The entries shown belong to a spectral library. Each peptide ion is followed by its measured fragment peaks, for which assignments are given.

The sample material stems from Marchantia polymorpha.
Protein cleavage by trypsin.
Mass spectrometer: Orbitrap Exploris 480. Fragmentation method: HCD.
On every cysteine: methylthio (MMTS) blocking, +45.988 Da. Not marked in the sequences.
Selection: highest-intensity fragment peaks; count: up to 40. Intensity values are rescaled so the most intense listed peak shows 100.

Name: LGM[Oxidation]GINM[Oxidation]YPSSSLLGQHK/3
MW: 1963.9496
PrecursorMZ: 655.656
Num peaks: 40
129.102 21 y1-H2O
136.075 99 immonium Y
143.118 11 a2
157.097 9 internal PS-CO
171.112 12 b2
183.149 18
185.092 10 internal PS
205.064 9 internal GM[Oxidation]
214.191 16
254.149 9 b3-CH4SO
262.085 28 internal NM[Oxidation]
266.161 10 y2-H2O
284.172 25 y2
316.113 17
318.147 8 b3
371.228 13 internal SLLG
375.169 28 b4
415.182 43
460.258 11
469.251 37 y4
486.256 23
527.284 21 y10²⁺
557.291 17
567.314 8
582.335 36 y5
602.295 22 b6
610.355 21
628.365 95
638.349 29
685.333 15 b7-CH4SO
695.420 15 y6
749.330 19 b7
782.452 20 y7
838.392 9
869.482 27 y8
912.392 10 b8
956.514 34 y9
1035.556 14 y10-H2O
1053.567 100 y10
1216.629 12 y11
Certainty: 0.99

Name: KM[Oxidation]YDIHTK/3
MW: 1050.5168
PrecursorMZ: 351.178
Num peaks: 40
129.102 100 y1-H2O
130.086 20 y1-NH3
136.076 69 immonium Y
147.113 29 y1
166.061 18
167.117 14
184.107 12 y3-H2O²⁺
190.795 12
191.323 12
193.113 35 y3²⁺
195.087 14
195.112 17
219.113 34
230.149 29 y2-H2O
239.114 42 internal HT
248.160 49 y2
249.655 26 y4²⁺
251.149 19 internal IH
259.110 13 b2-NH3
279.097 14 internal YD
324.171 23
362.134 13
366.176 18 internal DIH
367.208 40 y3-H2O
385.220 64 y3
388.700 16 y6²⁺
421.713 15
425.723 12
426.131 15 internal M[Oxidation]YD
430.218 37
467.225 13 internal DIHT
473.203 24
478.758 13
490.227 30 b4-CH4SO
498.301 19 y4
537.200 24 b4-NH3
554.227 31 b4
613.331 47 y5
776.394 28 y6
871.450 12
Certainty: 0.99

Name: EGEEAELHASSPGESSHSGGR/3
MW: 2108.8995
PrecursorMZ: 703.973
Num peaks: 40
130.050 15
159.076 15 a2
169.061 28 b2-H2O
187.071 29 b2
209.103 27 internal HA
241.082 20
251.150 14 internal LH
257.130 23 y5²⁺
289.162 19 y3
298.103 31 b3-H2O
300.646 16 y6²⁺
316.113 21 b3
330.129 13 internal EEA
344.162 22 y7²⁺
376.193 58 y4
427.145 24 b4-H2O
451.869 13
485.720 100 y10²⁺
498.182 22 b5-H2O
513.252 35 y5
529.237 15 y11²⁺
600.284 34 y6
608.271 23 y13²⁺
627.225 13 b6-H2O
667.795 14 y14-H2O²⁺
676.800 66 y14²⁺
687.316 62 y7
691.966 14
697.969 39 p-H2O³⁺
733.342 15 y15²⁺
816.358 18 y8
833.382 21 y17²⁺
873.379 42 y9
898.403 16
970.432 78 y10
1057.464 26 y11
1104.461 16
1122.469 22 b11-H2O
1144.496 56 y12
1215.533 46 y13
Certainty: 0.99